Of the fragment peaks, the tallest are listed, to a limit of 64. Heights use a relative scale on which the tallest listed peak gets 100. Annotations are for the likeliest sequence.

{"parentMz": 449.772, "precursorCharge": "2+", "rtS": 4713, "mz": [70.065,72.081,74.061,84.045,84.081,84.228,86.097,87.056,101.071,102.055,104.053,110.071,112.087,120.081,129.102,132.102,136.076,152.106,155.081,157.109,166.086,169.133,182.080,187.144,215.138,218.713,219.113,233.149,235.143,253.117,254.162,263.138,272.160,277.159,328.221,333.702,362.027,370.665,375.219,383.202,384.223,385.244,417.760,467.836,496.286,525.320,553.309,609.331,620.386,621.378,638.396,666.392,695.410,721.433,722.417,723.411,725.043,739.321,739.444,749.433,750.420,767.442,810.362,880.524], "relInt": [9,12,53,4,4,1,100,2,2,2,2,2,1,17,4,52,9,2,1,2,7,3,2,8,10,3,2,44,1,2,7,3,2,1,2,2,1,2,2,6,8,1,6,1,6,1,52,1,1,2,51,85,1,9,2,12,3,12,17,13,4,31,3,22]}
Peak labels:
| m/z | ion |
|---|---|
| 132.10 | y1 |
| 233.15 | y2 |
| 254.16 | b2 |
| 383.20 | b3 |
| 496.29 | b4 |
| 553.31 | b5 |
| 277.16 | b5^2 |
| 666.39 | b6 |
| 333.70 | b6^2 |
| 767.44 | b7 |
| 384.22 | b7^2 |
| 215.14 | y2-H2O |
| 328.22 | y3-H2O |
| 385.24 | y4-H2O |
| 749.43 | b7-H2O |
| 750.42 | b7-NH3 |
| 375.22 | b7-H2O^2 |
| 638.40 | a6 |
| 739.44 | a7 |
| 272.16 | internal GLT |
| 70.07 | P immonium |
| 74.06 | T immonium |
| 84.05 | E-H2O immonium |
| 86.10 | L/I immonium |
| 102.06 | E immonium |
| 112.09 | R-NH3 immonium |
Match: RPELGLTL
Conf.: 0.99
PTMs: none
Monoisotopic mass: 897.5284 Da
Intensity explained: 77%
Bonds covered: 6 of 7
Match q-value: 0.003
Protein match: Glycogenin-2 (GYG2, O15488)
Residues whose order the peaks leave open: R1-P2

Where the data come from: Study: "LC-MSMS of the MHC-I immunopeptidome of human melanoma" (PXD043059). Sample species: Homo sapiens. There was no protease digestion in this experiment. Measured on orbitrap.